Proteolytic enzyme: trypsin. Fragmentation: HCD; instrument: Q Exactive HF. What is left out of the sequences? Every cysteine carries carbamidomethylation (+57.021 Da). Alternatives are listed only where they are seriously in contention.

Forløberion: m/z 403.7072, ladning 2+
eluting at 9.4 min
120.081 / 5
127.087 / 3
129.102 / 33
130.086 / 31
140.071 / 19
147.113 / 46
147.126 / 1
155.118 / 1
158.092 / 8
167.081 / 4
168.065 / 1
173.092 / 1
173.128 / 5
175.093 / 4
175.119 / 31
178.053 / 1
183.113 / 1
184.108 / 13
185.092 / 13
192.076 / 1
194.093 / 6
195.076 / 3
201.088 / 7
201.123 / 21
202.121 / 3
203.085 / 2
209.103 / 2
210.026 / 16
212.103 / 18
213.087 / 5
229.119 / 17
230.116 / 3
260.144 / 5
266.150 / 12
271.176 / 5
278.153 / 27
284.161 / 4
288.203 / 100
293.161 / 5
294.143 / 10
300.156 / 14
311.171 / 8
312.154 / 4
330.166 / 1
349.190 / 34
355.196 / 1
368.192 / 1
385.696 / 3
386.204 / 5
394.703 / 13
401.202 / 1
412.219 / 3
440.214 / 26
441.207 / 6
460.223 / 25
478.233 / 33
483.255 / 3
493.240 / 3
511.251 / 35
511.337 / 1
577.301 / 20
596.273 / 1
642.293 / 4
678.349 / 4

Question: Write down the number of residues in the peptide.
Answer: Length: 7 residues.

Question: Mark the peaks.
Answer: y1 at 147.113, y2 at 278.153, y3 at 349.190, y4 at 478.233, y5 at 577.301, y6 at 678.349, b2 at 230.116, y1-H2O at 129.102, y1-NH3 at 130.086, y2-H2O at 260.144, y4-H2O at 460.223, b2-H2O at 212.103, b2-NH3 at 213.087, b3-H2O at 311.171, b3-NH3 at 312.154, b4-H2O at 440.214, b5-H2O at 511.251, b6-H2O at 642.293, a2 at 202.121, precursor-H2O^2 at 394.703, internal EA-CO at 173.092, internal TV-CO at 173.128, internal TV-H2O at 183.113, internal EA at 201.088, internal TV at 201.123, internal AM at 203.085, internal VE at 229.119, internal VEA at 300.156, internal TVE at 330.166, internal TVEA at 401.202

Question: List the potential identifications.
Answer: QTVEAMK
Reliability: 99%